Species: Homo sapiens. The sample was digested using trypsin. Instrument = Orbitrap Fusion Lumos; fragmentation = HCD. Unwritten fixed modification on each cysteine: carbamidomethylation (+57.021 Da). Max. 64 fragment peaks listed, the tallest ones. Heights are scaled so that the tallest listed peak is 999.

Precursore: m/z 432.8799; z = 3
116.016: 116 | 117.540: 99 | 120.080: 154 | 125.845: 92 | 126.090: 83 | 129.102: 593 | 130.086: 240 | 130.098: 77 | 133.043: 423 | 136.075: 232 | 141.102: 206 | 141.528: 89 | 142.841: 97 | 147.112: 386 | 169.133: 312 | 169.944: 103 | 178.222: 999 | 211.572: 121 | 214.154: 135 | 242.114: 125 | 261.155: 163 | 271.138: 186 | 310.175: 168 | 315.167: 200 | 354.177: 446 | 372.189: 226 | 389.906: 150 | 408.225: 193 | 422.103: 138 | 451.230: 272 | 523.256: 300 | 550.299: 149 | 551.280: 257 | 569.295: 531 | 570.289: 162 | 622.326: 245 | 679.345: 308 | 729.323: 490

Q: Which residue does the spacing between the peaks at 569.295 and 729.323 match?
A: They sit 160.028 apart, and that matches cysteine (C) with carbamidomethylation (residue mass 160.031).

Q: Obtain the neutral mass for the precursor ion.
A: It is 1295.618 Da, since (m/z − 1.00728) × 3 gives that value.

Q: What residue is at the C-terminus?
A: It is lysine (K).

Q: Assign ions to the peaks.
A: y1 (147.112), y2 (310.175), y5 (569.295), y6 (729.323), b2 (372.189), y1-H2O (129.102), y1-NH3 (130.086), b2-H2O (354.177), b3-H2O (451.230), b4-H2O (550.299), b4-NH3 (551.280), immonium C(cam) (133.043), immonium Y (136.075)

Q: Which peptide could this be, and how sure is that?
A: {"EK(+114.04)PVCGTTYK": 0.99}

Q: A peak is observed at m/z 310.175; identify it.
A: Identity of m/z 310.175: y2 - the last 2 residues (YK), charge 1+.

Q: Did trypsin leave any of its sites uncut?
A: It has none.